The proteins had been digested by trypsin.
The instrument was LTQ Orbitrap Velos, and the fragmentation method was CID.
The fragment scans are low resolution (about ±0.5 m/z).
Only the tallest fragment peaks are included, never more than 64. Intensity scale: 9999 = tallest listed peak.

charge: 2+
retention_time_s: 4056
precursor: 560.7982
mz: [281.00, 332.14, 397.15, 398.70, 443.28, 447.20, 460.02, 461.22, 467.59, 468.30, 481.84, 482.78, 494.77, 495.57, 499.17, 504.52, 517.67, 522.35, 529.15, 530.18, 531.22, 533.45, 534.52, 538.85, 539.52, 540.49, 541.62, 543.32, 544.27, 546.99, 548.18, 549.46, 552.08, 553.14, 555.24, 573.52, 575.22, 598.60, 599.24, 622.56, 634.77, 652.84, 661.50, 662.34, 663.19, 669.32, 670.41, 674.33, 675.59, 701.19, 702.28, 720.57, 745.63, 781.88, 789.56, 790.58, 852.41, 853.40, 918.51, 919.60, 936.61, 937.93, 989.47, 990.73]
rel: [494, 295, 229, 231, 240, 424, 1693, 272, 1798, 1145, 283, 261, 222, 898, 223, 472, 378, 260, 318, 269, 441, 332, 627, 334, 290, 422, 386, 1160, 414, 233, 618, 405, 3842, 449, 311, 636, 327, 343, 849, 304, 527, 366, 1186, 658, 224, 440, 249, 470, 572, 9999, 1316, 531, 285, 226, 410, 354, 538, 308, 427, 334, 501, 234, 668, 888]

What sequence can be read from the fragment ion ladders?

A neutral mass of 1119.582 Da follows from the precursor at m/z 560.7982 with charge 2+.

y fragments, read from the C-terminus, starting with one water and one proton (19.018):
y 332.14: +313.12 = a gap (residues unknown)
y 460.02: +127.88 = K/Q
y 674.33: +214.31 = a gap, perhaps D + V, or L/I + T
Mass difference, last y ion to MH+: 446.26 = a gap (residues unknown)

b ladder (N-terminus first), start = proton (1.007):
b 447.20: +446.19 = a gap (residues unknown)
b 548.18: +100.98 = T
b 661.50: +113.32 = L/I
b 918.51: +257.01 = a gap, perhaps A + W, or E + K/Q, or R + T
b 989.47: +70.96 = A
Final b -> MH+ less water: 113.11 = L/I

Given the precursor mass, the b ion at 918.51 and the y ion at 332.14 break bonds that are 129.05 apart: E

These steps get as far as [gap 446.19]TL(K/Q)EAL, leaving the gaps open. I and L are not distinguished.

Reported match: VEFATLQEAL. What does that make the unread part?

Gap 446.19 -> VEFA (446.217)
Total: 1119.581 Da calculated, 1119.582 Da from the precursor.

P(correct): 99%
Fragment matches: {"y3": 332.14, "y4": 460.02, "y6": 674.33, "b4": 447.20, "b5": 548.18, "b6": 661.50, "b8": 918.51, "b9": 989.47, "y5-H2O": 555.24, "precursor-H2O²⁺": 552.08, "y4 M+1": 461.22, "b6 M+1": 662.34}